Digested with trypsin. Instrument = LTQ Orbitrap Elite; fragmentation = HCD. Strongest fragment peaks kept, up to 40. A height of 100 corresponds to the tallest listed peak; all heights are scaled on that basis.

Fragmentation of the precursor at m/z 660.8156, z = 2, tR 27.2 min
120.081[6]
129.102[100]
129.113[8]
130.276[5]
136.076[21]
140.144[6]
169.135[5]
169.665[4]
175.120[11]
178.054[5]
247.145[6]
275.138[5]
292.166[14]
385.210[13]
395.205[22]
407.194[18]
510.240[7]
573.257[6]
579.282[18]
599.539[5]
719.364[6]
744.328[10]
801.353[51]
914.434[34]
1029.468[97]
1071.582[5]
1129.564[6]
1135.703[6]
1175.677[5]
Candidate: YKDIGSFDYGR
Conf.: about even
Next best: YKDLGSFDYGR - about even
Observed mass: 1319.617 Da
Matched peaks, assuming the first:
120.08,F immonium
129.11,R immonium
136.08,Y immonium
175.12,y1
275.14,b2-NH3
292.17,b2
395.21,y3
407.19,b3
510.24,y4
579.28,y10 2+
744.33,y6
801.35,y7
914.43,y8
1029.47,y9